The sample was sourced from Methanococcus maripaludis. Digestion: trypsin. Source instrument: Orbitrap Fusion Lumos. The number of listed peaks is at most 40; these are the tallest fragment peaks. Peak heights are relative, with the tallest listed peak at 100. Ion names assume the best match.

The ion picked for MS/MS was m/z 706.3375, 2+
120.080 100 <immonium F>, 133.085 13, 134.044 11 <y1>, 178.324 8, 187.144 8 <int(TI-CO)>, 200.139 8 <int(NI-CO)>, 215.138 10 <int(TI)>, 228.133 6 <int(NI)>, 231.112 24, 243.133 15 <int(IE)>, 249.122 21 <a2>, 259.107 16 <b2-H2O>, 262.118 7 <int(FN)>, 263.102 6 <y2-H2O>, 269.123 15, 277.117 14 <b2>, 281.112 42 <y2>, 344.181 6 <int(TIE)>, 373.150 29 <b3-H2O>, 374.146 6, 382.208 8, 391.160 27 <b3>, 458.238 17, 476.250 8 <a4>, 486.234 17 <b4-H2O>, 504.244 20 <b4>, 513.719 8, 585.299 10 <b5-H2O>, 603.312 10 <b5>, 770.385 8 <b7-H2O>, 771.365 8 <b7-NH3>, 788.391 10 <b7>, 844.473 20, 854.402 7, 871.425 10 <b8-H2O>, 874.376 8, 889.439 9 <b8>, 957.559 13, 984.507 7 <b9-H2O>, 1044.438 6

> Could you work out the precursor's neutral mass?
1410.660 Da, from (m/z − 1.00728) × 2.

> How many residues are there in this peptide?
It contains 12 residues.

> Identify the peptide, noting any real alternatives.
EFNIVNATIEFD 0.99

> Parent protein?
Hydrogenase maturation factor HypA (hypA, Q6M0H0), residues 112 to 123.

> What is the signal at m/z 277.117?
The ion observed at m/z 277.117 is b2. It represents the first 2 residues (EF), charge 1+.

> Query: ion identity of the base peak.
The m/z 120.080 peak is immonium F, meaning the immonium ion of phenylalanine.

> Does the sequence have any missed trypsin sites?
No, none.